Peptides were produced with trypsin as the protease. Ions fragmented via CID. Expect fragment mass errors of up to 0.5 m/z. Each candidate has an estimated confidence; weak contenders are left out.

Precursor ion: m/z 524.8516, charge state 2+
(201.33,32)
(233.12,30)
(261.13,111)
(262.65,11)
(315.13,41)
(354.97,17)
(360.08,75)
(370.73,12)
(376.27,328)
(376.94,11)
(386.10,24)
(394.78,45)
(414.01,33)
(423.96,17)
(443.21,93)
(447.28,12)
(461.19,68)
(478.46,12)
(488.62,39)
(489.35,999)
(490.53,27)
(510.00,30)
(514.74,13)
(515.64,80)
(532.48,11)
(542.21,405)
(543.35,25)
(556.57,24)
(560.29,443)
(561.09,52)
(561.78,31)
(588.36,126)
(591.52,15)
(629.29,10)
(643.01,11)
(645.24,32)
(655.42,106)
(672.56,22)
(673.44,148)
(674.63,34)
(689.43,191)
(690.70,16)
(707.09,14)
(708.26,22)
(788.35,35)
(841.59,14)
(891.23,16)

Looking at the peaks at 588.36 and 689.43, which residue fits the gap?
Taking the difference yields 101.07, in agreement with threonine (T), residue mass 101.05.

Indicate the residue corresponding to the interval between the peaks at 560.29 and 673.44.
The distance between the peaks is 113.15, which fits the residue mass of leucine or isoleucine (L/I), 113.08.

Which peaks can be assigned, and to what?
a(2) at 233.12, b(2) at 261.13, b(3) at 360.08, y(1) at 376.27, y(5) 2+ at 394.78, b(4)-H2O at 443.21, b(4) at 461.19, y(2) at 489.35, y(2) M+1 at 490.53, parent-H2O 2+ at 515.64, b(5)-H2O at 542.21, b(5)-H2O M+1 at 543.35, b(5) at 560.29, y(3) at 588.36, b(6)-H2O at 655.42, b(6) at 673.44, b(6) M+1 at 674.63, y(4) at 689.43

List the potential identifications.
FLVTVIK(+229.16)
Estimated probability: 98%

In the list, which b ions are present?
b2, b3, b4, b5 and b6.